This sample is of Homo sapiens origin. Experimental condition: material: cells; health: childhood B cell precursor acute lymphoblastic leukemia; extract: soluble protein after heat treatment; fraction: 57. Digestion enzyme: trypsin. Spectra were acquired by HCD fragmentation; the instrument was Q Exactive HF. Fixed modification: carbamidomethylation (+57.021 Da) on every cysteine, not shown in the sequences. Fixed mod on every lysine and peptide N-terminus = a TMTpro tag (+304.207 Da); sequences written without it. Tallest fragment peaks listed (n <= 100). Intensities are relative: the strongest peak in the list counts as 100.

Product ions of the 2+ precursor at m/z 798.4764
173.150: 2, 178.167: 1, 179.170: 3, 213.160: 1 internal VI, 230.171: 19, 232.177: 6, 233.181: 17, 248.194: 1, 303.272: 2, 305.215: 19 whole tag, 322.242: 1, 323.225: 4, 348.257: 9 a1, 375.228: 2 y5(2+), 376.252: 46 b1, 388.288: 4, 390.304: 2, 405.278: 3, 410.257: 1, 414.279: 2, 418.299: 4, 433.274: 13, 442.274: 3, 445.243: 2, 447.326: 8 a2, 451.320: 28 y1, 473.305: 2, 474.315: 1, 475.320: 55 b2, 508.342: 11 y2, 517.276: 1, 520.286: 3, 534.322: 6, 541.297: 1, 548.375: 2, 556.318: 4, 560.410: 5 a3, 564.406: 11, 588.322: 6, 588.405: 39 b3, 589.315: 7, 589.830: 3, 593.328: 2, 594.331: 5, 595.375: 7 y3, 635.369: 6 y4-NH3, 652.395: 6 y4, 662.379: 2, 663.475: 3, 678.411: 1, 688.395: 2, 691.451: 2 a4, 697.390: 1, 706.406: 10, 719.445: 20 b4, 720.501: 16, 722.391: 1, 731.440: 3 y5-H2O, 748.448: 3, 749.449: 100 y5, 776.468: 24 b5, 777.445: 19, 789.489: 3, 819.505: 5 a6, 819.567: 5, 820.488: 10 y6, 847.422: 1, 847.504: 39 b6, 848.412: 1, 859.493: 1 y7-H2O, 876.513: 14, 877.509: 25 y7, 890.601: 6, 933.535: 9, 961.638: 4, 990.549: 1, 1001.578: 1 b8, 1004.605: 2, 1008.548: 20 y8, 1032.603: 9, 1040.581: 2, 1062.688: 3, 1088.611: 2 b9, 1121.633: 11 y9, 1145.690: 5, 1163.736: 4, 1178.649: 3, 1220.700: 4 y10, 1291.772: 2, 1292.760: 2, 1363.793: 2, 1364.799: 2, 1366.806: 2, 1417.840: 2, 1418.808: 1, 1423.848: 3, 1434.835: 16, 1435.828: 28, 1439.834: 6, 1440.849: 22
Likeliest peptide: AVIMGAPGSGK
ID confidence: 99%
Mods: only the fixed ones; Backbone bonds with an ion: 10 of 10; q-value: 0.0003; Protein: GTP:AMP phosphotransferase AK3, mitochondrial (AK3, Q9UIJ7); Protein positions: 10-20; Species: Homo sapiens; Residues the ladder does not order: none